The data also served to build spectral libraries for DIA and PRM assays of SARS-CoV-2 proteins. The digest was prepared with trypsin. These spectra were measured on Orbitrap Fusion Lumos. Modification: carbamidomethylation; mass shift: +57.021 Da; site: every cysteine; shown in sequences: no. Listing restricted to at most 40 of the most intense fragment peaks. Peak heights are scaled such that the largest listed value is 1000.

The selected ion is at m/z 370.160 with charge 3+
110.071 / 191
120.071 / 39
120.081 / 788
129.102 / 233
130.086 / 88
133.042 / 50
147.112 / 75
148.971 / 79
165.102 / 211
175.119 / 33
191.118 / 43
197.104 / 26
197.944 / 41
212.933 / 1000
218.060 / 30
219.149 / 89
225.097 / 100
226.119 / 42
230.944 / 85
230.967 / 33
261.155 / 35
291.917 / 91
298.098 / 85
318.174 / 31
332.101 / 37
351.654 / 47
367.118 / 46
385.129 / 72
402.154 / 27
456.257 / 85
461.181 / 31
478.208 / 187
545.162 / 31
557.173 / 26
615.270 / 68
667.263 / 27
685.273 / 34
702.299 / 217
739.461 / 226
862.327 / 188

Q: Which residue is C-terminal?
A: K (lysine).

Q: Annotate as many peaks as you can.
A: 147.112 (y1), 261.155 (y2), 318.174 (y3), 478.208 (y4), 615.270 (y5), 702.299 (y6), 351.654 (y6++), 862.327 (y7), 129.102 (y1-H2O), 130.086 (y1-NH3), 461.181 (y4-NH3), 685.273 (y6-NH3), 219.149 (a2), 197.104 (internal SH-CO), 218.060 (internal CG), 225.097 (internal SH), 298.098 (internal HC), 332.101 (internal CGN), 367.118 (internal CSH-H2O), 385.129 (internal CSH), 545.162 (internal CSHC), 110.071 (imm H), 120.081 (imm F), 133.042 (imm C(cam))

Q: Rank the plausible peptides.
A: VFCSHCGNK
Estimated confidence: firm
Other contenders: none